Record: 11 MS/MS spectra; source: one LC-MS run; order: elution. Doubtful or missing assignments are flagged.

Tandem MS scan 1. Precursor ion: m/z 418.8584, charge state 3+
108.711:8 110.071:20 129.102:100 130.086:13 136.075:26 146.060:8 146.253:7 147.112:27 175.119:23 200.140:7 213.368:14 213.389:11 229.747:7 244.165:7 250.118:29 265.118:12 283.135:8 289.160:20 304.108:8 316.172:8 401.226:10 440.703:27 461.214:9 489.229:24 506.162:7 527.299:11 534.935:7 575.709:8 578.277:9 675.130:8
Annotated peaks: -
Possible sequences: no reliable match

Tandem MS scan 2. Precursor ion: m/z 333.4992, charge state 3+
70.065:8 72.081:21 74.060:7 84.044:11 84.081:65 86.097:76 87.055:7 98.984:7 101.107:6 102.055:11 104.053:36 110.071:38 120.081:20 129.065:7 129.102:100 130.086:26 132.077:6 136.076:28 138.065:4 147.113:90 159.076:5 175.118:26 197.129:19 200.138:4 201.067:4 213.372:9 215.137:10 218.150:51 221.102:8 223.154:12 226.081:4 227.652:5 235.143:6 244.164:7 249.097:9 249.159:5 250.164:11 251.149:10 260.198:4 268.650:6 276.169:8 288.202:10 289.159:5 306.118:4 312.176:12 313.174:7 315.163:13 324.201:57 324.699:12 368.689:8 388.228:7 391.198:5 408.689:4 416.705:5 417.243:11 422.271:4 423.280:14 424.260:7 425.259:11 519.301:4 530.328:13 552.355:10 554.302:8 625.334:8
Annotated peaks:
m/z 175.118: y1 +R
m/z 312.176: y2 +H
m/z 425.259: y3 +L
m/z 554.302: y4 +E
m/z 625.334: y5 +A
m/z 313.174: y5++
m/z 268.650: y4-H2O++
m/z 368.689: y6-NH3++
m/z 84.044: immonium E-H2O
m/z 86.097: immonium L/I
m/z 87.055: immonium N
m/z 102.055: immonium E
m/z 104.053: immonium M
m/z 110.071: immonium H
Possible sequences:
#1 MNQAELHR (confidence 65%)

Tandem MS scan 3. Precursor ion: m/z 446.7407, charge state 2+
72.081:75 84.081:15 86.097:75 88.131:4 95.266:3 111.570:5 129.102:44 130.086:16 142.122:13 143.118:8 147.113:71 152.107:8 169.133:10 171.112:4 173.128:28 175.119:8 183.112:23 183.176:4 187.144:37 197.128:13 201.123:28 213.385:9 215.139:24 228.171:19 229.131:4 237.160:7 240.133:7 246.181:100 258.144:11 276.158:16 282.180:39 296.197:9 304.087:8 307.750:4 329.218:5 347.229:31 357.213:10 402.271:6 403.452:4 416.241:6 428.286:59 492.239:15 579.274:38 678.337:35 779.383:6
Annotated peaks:
m/z 175.119: y1 +R
m/z 492.239: y4 +SET
m/z 579.274: y5 +S
m/z 678.337: y6 +V
m/z 779.383: y7 +T
m/z 215.139: b2 +LT
m/z 197.128: b2-H2O
m/z 296.197: b3-H2O
m/z 187.144: a2
m/z 72.081: immonium V
m/z 86.097: immonium L/I
Possible sequences:
#1 LTVSSETR (confidence 90%)

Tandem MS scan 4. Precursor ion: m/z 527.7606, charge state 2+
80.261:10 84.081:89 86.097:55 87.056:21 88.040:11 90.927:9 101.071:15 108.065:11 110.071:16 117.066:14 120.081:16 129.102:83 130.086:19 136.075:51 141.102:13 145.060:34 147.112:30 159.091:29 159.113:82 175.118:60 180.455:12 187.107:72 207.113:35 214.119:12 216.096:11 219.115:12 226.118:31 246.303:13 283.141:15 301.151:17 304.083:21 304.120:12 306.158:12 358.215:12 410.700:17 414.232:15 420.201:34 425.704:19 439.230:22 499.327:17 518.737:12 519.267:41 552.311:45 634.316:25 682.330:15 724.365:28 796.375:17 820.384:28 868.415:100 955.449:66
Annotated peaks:
m/z 175.118: y1 +R
m/z 439.230: y3 +TY
m/z 552.311: y4 +I
m/z 724.365: y6 +GD
m/z 868.415: y8 +GS
m/z 955.449: y9 +S
m/z 187.107: b2 +VS
m/z 425.704: y8-H2O++
m/z 226.118: b3-H2O
m/z 159.113: a2
m/z 117.066: internal SG-CO
m/z 145.060: internal SG
m/z 86.097: immonium L/I
m/z 88.040: immonium D
m/z 136.075: immonium Y
Possible sequences:
#1 VSGSGDITYR (confidence 90%)

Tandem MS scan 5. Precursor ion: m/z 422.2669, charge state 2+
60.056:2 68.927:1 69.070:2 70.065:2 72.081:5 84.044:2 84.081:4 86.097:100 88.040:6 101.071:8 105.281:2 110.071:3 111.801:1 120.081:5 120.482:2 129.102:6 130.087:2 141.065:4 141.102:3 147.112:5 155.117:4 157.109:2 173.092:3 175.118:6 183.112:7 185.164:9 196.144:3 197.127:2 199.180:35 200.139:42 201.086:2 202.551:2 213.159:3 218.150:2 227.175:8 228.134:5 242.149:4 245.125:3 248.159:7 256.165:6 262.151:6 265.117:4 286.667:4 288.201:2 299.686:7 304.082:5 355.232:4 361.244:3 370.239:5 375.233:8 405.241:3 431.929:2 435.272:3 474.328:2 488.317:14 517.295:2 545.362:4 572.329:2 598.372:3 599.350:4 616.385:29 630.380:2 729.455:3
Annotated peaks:
m/z 147.112: y1 +K
m/z 248.159: y2 +T
m/z 361.244: y3 +L
m/z 474.328: y4 +L
m/z 545.362: y5 +A
m/z 228.134: b2 +NI
m/z 129.102: y1-H2O
m/z 130.087: y1-NH3
m/z 200.139: a2
m/z 256.165: internal IAA
m/z 84.081: immonium K-NH3
m/z 86.097: immonium L/I
Possible sequences:
#1 NIAALLTK (confidence 85%)
Probably mixed in: ILQILSR, 2+, precursor 421.78. Ions: y1 175.118, b2 227.175, y2 262.151, b3 355.232, y3 375.233, y4 488.317, y6 729.455

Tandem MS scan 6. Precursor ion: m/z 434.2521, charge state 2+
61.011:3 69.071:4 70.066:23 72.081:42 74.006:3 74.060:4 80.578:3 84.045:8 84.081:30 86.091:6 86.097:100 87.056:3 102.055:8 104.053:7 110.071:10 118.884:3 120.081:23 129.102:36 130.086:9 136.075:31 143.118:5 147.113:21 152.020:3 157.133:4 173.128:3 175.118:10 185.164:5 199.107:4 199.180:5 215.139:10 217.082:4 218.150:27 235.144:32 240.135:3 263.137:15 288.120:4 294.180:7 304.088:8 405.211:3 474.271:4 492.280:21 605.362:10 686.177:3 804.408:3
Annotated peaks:
m/z 147.113: y1 +K
m/z 294.180: y2 +F
m/z 492.280: y4 +PT
m/z 605.362: y5 +I
m/z 263.137: b2 +VY
m/z 129.102: y1-H2O
m/z 130.086: y1-NH3
m/z 474.271: y4-H2O
m/z 235.144: a2
m/z 199.107: internal PT
m/z 70.066: immonium P
m/z 72.081: immonium V
m/z 74.060: immonium T
m/z 84.081: immonium K-NH3
m/z 86.097: immonium L/I
m/z 120.081: immonium F
m/z 136.075: immonium Y
Possible sequences:
#1 VYIPTFK (confidence 65%)

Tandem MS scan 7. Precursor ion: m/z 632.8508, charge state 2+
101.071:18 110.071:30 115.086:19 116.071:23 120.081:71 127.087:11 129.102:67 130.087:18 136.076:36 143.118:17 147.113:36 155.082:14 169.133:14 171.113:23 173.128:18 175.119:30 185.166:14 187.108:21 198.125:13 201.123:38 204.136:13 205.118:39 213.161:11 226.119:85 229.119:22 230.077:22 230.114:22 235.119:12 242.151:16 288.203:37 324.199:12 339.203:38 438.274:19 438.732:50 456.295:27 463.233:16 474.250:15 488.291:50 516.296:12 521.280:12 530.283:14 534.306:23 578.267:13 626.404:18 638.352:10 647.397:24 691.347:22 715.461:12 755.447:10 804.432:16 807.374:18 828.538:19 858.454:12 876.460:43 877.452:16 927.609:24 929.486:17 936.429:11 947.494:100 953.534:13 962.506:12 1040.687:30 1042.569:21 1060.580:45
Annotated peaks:
m/z 205.118: y2 +VS
m/z 235.119: b2 +HP
m/z 534.306: b5 +VSI
m/z 647.397: b6 +L
m/z 324.199: b6++
m/z 876.460: b8 +ND
m/z 438.732: b8++
m/z 947.494: b9 +A
m/z 474.250: b9++
m/z 1060.580: b10 +L
m/z 187.108: y2-H2O
m/z 516.296: b5-H2O
m/z 858.454: b8-H2O
m/z 929.486: b9-H2O
m/z 1042.569: b10-H2O
m/z 110.071: immonium H
Possible sequences:
#1 HPVSILNDALVS (confidence 80%)

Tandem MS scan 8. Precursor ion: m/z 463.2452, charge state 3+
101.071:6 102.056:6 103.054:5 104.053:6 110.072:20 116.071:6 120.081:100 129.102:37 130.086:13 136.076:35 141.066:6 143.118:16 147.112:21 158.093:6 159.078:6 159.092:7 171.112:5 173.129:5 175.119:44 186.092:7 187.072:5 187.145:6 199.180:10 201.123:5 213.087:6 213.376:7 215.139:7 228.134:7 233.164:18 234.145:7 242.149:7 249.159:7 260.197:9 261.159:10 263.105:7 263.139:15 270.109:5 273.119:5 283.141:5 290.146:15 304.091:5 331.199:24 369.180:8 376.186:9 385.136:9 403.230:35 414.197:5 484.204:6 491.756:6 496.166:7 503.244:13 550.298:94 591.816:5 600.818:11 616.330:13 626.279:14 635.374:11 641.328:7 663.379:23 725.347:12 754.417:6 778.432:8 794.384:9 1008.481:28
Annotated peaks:
m/z 175.119: y1 +R
m/z 290.146: y2 +D
m/z 403.230: y3 +I
m/z 550.298: y4 +F
m/z 663.379: y5 +L
m/z 242.149: b2 +IQ
m/z 414.197: b4 +DG
m/z 626.279: b6 +PD
m/z 725.347: b7 +V
m/z 158.093: y1-NH3
m/z 273.119: y2-NH3
m/z 213.087: internal PD
m/z 233.164: internal LF-CO
m/z 261.159: internal LF
m/z 270.109: internal DGP
m/z 369.180: internal GPDV
m/z 376.186: internal FID
m/z 385.136: internal DGPD
m/z 101.071: immonium Q
m/z 120.081: immonium F
Possible sequences:
#1 IQDGPDVLFIDR (confidence 95%)

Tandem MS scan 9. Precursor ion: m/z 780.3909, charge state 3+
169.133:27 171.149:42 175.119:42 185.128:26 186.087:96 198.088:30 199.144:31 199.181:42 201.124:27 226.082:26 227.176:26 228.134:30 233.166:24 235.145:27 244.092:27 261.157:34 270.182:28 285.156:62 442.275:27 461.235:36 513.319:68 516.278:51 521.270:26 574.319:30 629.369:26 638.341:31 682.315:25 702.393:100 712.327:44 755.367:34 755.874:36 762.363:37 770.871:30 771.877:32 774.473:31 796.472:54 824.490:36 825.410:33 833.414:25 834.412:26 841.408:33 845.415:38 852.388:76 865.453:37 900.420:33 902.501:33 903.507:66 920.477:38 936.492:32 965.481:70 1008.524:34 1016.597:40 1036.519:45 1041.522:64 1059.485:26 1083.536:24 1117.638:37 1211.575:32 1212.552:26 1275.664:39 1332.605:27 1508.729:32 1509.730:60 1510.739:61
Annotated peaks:
m/z 261.157: y2 +NK
m/z 845.415: y8
m/z 1041.522: y10 +PV
m/z 521.270: y10++
m/z 712.327: b8
m/z 825.410: b9 +I
m/z 1211.575: b13
Possible sequences:
#1 DPSAAGNVITDLGSPVNANDAVNK (confidence 80%)

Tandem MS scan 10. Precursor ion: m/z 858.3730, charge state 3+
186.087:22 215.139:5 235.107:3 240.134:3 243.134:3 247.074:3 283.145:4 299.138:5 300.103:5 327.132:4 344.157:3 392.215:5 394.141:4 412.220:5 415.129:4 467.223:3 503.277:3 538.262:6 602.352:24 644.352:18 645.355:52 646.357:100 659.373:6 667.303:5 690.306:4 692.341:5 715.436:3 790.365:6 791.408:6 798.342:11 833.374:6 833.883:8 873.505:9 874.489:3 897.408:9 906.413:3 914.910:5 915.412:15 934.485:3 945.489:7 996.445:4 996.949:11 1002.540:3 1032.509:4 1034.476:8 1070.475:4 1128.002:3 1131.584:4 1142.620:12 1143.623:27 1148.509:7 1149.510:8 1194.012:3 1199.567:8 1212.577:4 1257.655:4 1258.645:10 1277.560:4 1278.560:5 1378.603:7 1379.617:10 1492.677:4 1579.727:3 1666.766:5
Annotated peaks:
m/z 467.223: y3 +YER
m/z 538.262: y4 +A
m/z 667.303: y5 +E
m/z 798.342: y6 +M
m/z 897.408: y7 +V
m/z 1034.476: y8 +H
m/z 186.087: b2 +AN
Possible sequences:
#1 ANM(+15.99)DFYYSSLTETHVMEAYER (confidence 90%)

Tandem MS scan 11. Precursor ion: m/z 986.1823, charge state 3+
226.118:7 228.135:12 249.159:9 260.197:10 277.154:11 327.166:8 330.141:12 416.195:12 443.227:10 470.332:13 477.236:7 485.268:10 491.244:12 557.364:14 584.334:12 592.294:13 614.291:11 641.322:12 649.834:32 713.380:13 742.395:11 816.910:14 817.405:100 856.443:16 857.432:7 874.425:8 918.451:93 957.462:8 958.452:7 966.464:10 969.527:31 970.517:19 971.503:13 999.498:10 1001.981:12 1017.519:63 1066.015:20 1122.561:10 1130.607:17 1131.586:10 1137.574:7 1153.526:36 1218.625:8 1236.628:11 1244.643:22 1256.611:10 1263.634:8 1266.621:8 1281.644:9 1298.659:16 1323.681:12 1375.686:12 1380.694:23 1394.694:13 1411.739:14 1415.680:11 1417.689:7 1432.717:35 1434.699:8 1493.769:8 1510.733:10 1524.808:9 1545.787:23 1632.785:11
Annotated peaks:
m/z 491.244: y5
m/z 592.294: y6 +T
m/z 817.405: y8 +PQ
m/z 918.451: y9 +T
m/z 1122.561: y21++
m/z 1236.628: y23++ +VE
m/z 228.135: b2 +NL
m/z 485.268: b4 +KE
m/z 584.334: b5 +V
m/z 713.380: b6 +E
m/z 327.166: internal TPQ
Possible sequences:
#1 NLKEVEEIANQIIGM(+15.99)NLITPQTSAEGK (confidence 90%)

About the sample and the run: Organism of origin: Maribacter sp. MAR_2009_72. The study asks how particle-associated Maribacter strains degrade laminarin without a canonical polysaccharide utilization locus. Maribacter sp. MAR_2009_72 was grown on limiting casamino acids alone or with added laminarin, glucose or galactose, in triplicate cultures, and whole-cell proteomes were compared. Recorded for this sample: strain: MAR_2009_72 (DSM 29384); material: cells; medium: HaHa_100V with 0.3 g/L casamino acids; treatment: galactose; dose: 2 g/L; time: harvest at OD600 0.25. The peptides result from digestion with trypsin. These are HCD spectra acquired on Q Exactive HF.